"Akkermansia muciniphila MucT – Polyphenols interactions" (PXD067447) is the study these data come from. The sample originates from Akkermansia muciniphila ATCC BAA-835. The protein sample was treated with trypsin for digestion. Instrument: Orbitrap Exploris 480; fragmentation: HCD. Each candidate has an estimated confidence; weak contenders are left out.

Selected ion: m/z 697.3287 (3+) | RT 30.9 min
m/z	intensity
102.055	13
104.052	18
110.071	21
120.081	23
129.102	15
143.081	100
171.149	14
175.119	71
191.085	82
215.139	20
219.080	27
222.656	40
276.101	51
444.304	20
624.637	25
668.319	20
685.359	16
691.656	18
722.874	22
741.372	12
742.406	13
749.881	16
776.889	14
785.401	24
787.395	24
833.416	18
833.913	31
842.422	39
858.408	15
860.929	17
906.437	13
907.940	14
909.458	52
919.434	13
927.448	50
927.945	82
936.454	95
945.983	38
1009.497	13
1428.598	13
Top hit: SMGMNAEAYRWYADLRR
Posterior probability: 0.99
Explained intensity: 65%; Source protein: Asparagine--tRNA ligase (asnS, B2UPZ1); Residues: 399-415; Species: Akkermansia muciniphila; Residues the ladder does not order: A8-D14, L15-R16
Fragment assignments:
102.055 imm. E
104.052 imm. M
175.119 y1
191.085 a2
219.080 b2
222.656 y3++
276.101 b3
444.304 y3
624.637 y15+++
668.319 y16+++
685.359 y10++
691.656 precursor-NH3+++
741.372 y11-NH3++
749.881 y11++
776.889 y12-NH3++
785.401 y12++
833.416 y13-H2O++
833.913 y13-NH3++
842.422 y13++
907.940 y14++
927.448 y15-H2O++
927.945 y15-NH3++
936.454 y15++